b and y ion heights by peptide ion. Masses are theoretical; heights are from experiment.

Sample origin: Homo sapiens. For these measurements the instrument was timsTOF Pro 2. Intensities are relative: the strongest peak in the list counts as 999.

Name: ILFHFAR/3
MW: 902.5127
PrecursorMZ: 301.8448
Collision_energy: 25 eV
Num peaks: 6
246.156 999 y2
265.645 497 y4++
393.224 430 y3
530.283 638 y4
677.352 244 y5
790.436 41 y6

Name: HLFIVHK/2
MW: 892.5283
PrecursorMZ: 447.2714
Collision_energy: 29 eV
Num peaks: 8
251.150 942 b2
284.172 999 y2
383.240 828 y3
398.219 300 b3
511.303 485 b4
610.371 250 b5
643.393 364 y5
756.477 207 y6

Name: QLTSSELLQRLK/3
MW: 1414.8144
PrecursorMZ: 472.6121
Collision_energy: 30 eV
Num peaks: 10
242.150 244 b2
450.287 209 y7++
493.803 310 y8++
537.319 683 y9++
587.843 999 y10++
635.362 153 b11++
644.385 166 y11++
899.567 65 y7
986.599 188 y8
1073.631 150 y9

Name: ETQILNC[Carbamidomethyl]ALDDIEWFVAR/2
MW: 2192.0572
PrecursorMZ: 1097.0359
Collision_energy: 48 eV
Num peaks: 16
345.224 999 y3
359.156 364 b3
472.240 584 b4
492.293 948 y4
678.372 711 y5
699.367 601 b6
807.415 254 y6
859.398 449 b7
920.499 542 y7
930.435 517 b8
1035.526 398 y8
1150.553 770 y9
1158.546 372 b10
1263.637 76 y10
1334.674 93 y11
1515.700 220 b13

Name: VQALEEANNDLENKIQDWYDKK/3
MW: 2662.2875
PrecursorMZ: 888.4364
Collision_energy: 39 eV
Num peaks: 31
228.134 759 b2
299.171 566 b3
390.235 457 y3
412.255 403 b4
491.735 777 y7++
541.298 668 b5
553.298 470 y4
612.325 54 y9++
670.341 999 b6
739.377 548 y5
741.378 554 b7
841.423 367 b15++
854.404 355 y6
855.421 608 b8
904.944 253 y14++
905.453 403 b16++
961.966 644 y15++
962.966 409 b17++
982.463 433 y7
997.484 391 y16++
1056.006 475 b18++
1062.006 704 y17++
1084.491 367 b10
1095.547 235 y8
1126.527 698 y18++
1183.069 409 y19++
1218.588 559 y20++
1259.098 433 b21++
1282.617 283 y21++
1337.685 325 y10
1440.660 361 b13

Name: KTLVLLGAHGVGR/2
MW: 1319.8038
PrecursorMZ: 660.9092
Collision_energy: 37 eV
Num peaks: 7
388.230 999 y4
653.348 638 y7
766.432 823 y8
879.516 749 y9
933.588 601 b9
978.584 684 y10
1192.716 305 y12

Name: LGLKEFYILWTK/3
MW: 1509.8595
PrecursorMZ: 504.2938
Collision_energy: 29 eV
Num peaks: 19
248.160 255 y2
274.166 380 y4++
412.239 500 y6++
412.292 108 b4
426.237 240 b7++
434.240 300 y3
541.334 114 b5
547.324 999 y4
614.342 216 y9++
660.408 419 y5
670.884 188 y10++
688.403 438 b6
699.395 186 y11++
823.471 114 y6
851.466 639 b7
964.550 155 b8
970.540 175 y7
1099.582 244 y8
1227.677 134 y9